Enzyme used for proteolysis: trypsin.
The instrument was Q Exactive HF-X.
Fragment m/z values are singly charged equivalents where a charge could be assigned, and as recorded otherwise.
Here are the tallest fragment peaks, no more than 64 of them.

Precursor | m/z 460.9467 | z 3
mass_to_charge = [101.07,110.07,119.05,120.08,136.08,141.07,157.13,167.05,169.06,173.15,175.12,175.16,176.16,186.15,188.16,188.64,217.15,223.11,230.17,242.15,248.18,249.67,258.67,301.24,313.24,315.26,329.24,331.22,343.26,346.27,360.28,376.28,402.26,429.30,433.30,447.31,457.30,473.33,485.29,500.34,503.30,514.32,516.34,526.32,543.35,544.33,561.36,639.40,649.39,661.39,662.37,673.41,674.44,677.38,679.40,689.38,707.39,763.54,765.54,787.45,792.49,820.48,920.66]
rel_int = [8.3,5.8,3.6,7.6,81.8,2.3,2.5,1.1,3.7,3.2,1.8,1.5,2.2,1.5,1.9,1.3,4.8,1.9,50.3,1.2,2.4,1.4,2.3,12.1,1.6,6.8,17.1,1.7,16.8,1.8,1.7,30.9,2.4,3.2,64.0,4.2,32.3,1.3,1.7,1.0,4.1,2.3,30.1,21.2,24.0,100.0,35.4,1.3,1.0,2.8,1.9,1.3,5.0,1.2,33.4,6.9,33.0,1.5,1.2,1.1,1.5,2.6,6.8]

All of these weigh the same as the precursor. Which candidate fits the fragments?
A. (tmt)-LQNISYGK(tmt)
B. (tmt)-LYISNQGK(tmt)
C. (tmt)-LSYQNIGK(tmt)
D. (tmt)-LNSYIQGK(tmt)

D
The counts of b and y ions that match are 5 for A, 7 for B, 5 for C and 11 for D.

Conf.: secure, 99%
Matched peaks: [(101.07, "immonium Q"), (136.08, "immonium Y"), (188.64, "y1^2"), (217.15, "y2^2"), (230.17, "whole tag"), (242.15, "internal IQ"), (315.26, "a1"), (343.26, "b1"), (376.28, "y1"), (429.30, "a2"), (433.30, "y2"), (457.30, "b2"), (516.34, "a3"), (526.32, "b3-18"), (543.35, "y3-18"), (544.33, "b3"), (561.36, "y3"), (674.44, "y4"), (679.40, "a4"), (689.38, "b4-18"), (707.39, "b4"), (792.49, "a5"), (820.48, "b5")]